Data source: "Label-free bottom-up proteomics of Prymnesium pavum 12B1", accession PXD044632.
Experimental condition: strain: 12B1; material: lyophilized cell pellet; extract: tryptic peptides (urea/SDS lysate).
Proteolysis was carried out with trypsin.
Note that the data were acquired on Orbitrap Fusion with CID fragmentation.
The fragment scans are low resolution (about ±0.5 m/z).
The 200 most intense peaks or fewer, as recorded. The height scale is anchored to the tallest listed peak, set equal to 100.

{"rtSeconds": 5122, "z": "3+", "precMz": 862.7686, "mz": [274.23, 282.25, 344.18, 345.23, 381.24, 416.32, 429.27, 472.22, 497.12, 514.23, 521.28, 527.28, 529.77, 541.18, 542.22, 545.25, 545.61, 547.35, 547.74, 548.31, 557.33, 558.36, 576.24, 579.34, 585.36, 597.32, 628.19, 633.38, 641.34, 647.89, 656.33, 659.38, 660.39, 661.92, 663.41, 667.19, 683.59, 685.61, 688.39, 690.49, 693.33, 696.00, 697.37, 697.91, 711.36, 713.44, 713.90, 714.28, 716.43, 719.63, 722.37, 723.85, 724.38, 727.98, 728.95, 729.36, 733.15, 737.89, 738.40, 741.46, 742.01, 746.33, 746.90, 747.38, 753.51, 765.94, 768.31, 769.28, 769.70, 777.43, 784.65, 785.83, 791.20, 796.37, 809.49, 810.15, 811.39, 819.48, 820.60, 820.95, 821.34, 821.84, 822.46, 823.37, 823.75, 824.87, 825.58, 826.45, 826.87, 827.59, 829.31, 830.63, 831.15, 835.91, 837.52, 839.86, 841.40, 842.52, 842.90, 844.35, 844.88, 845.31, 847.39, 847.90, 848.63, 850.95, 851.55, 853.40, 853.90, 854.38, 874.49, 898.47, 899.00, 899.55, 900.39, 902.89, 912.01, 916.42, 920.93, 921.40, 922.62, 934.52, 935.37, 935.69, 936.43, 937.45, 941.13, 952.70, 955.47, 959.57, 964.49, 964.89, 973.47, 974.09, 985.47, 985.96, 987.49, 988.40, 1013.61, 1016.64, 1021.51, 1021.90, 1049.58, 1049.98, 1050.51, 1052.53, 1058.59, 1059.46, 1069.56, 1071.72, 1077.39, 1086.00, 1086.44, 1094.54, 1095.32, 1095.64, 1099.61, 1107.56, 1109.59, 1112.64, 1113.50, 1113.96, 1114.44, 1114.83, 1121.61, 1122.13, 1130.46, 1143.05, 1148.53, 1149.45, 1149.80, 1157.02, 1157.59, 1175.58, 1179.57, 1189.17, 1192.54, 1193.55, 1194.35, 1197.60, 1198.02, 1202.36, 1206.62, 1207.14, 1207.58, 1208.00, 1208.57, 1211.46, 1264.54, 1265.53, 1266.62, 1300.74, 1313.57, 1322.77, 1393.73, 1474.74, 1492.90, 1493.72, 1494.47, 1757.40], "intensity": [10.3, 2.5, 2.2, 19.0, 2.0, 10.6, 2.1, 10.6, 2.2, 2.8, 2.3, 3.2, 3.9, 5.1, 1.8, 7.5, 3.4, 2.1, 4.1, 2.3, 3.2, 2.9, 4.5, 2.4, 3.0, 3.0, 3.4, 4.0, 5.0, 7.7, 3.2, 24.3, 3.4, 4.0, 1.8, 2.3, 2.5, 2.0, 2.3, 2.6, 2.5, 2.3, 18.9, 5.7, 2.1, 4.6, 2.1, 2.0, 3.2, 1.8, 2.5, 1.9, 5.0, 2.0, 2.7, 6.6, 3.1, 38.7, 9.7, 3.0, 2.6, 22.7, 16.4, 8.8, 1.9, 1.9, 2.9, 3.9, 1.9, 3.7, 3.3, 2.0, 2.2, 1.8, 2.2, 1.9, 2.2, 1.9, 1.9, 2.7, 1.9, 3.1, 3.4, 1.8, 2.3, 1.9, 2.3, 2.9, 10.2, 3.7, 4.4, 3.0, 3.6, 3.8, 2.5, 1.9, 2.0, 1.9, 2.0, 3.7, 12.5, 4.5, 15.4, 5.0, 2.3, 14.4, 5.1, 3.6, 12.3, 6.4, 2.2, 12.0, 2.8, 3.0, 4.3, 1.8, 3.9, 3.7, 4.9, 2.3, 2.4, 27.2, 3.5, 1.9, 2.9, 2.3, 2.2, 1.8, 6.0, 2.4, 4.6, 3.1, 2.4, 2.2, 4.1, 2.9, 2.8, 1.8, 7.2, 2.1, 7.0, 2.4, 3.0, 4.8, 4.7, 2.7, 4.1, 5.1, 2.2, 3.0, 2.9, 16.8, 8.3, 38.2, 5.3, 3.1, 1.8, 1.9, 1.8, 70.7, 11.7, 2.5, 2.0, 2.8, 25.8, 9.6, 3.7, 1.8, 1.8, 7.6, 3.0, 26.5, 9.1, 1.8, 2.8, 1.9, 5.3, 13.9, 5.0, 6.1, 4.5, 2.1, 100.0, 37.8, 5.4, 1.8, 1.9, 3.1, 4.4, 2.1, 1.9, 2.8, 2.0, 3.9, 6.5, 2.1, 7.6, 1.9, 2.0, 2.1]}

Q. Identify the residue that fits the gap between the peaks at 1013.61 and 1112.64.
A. A residue mass of 99.07, that of valine (V), matches the observed gap of 99.03.

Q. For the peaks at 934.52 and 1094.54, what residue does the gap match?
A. Between the peaks lies a gap of 160.02, matching cysteine (C) with carbamidomethylation, for which the residue mass is 160.03.

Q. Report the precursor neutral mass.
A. (m/z − 1.00728) × 3 = 2585.284 Da.

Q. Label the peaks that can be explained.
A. [(274.23, "y2"), (345.23, "y3"), (416.32, "y4"), (545.25, "y5"), (659.38, "y6"), (746.33, "y7"), (847.39, "y8"), (934.52, "y9"), (1094.54, "y10"), (1193.55, "y11"), (1264.54, "y12"), (1474.74, "y14"), (737.89, "y14^2"), (844.88, "y16^2"), (973.47, "y18^2"), (898.47, "b8"), (1013.61, "b9"), (1112.64, "b10"), (1322.77, "b12"), (1393.73, "b13"), (697.37, "b13^2"), (1492.90, "b14"), (746.90, "b14^2"), (826.87, "b15^2"), (1086.00, "b20^2"), (1157.02, "b22^2"), (1206.62, "b23^2"), (527.28, "y5-H2O"), (660.39, "y6 isotope"), (935.37, "y9 isotope"), (1113.50, "b10 isotope"), (1194.35, "y11 isotope"), (1265.53, "y12 isotope"), (1493.72, "b14 isotope")]

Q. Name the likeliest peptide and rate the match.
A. LVDEALKEDVPLAVC[Carbamidomethyl]STSNEAAVR [very high]

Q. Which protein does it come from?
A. Uncharacterized protein (AB1Y20_003306, A0AB34JDG9), residues 163 to 186.